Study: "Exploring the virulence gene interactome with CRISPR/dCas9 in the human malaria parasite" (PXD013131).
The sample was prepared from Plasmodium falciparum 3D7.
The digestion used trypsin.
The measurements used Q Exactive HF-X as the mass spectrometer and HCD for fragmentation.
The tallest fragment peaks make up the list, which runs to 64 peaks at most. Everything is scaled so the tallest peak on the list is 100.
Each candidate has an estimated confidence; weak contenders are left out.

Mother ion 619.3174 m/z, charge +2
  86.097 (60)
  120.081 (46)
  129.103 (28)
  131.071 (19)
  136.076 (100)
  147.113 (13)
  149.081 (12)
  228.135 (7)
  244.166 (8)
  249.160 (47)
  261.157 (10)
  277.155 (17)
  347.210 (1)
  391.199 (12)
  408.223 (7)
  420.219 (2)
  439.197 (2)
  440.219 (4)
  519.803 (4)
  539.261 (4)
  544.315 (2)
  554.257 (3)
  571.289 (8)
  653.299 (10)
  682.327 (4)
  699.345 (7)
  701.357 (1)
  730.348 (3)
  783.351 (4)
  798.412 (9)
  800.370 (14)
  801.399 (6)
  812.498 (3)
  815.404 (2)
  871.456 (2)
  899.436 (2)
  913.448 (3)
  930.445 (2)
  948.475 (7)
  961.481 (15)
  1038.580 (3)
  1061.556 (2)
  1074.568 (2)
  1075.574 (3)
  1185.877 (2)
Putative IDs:
  YLYVQYFNK, 99%
Theoretical neutral mass: 1236.6179 Da
Error: +1.9 ppm
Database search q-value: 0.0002
From protein: Acyl-CoA-binding protein, putative (PF3D7_1119000, Q8IIH7)
Protein's organism: Plasmodium falciparum
Measured neutral mass: 1236.620 Da
What each peak is: 147.11 is y1, 261.16 is y2, 408.22 is y3, 571.29 is y4, 699.35 is y5, 798.41 is y6, 961.48 is y7, 1074.57 is y8, 277.16 is b2, 440.22 is b3, 129.10 is y1-H2O, 391.20 is y3-NH3, 554.26 is y4-NH3, 682.33 is y5-NH3, 249.16 is a2, 228.14 is VQ internal, 439.20 is QYF internal, 86.10 is imm(L/I), 120.08 is imm(F), 136.08 is imm(Y), 1075.57 is y8 M+1